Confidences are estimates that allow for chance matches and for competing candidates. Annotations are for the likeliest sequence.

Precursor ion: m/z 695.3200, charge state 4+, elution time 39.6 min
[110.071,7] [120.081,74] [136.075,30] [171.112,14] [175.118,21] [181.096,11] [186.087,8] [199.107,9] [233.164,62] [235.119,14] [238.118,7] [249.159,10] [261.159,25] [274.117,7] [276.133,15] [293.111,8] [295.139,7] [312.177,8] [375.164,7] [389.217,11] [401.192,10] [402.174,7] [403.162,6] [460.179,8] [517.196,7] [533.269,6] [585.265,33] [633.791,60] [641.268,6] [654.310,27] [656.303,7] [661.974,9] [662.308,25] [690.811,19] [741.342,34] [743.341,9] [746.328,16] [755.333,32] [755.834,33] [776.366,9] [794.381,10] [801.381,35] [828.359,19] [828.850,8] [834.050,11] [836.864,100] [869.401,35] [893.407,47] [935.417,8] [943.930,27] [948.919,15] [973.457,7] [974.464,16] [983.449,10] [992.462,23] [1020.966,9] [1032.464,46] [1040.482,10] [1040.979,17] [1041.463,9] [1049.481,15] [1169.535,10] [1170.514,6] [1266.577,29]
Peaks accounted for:
  110.071 imm(H)
  120.081 imm(F)
  136.075 imm(Y)
  171.112 PT-CO internal
  175.118 y1
  181.096 PT-H2O internal
  186.087 QG internal
  199.107 PT internal
  233.164 a2
  235.119 PH internal
  261.159 b2
  276.133 FQ internal
  293.111 YE internal
  312.177 y2
  389.217 b3
  533.269 b5
  585.265 y9^2
  633.791 y10^2
  654.310 y5
  661.974 y16^3
  662.308 y16^3+i
  690.811 y11^2
  741.342 y6
  746.328 y12-H2O^2
  755.333 y12^2
  755.834 y12^2+i
  776.366 b8-H2O
  794.381 b8
  828.359 y13-NH3^2
  836.864 y13^2
  869.401 y7
  893.407 y14^2
  935.417 y15-NH3^2
  943.930 y15^2
  974.464 b10-H2O
  983.449 y16-H2O^2
  992.462 y16^2
  1020.966 y17^2
  1032.464 y8
  1040.482 y18-H2O^2
  1040.979 y18-H2O^2+i
  1049.481 y18^2
  1266.577 y10
Ranking:
1. IFQGSFGGPTLYENPHYQSPNMHR selected as M+1 (90%)
PTMs: none; Elemental formula: C125H177N35O36S; Calculated monoisotopic mass: 2776.2816 Da; Backbone bonds with an ion: 19 of 23; Protein's organism: Homo sapiens; Order taken from the database: I1-F2, G4-S5, P20-M22

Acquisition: Derived from Homo sapiens. The protease used was trypsin. The experiment used HCD for fragmentation.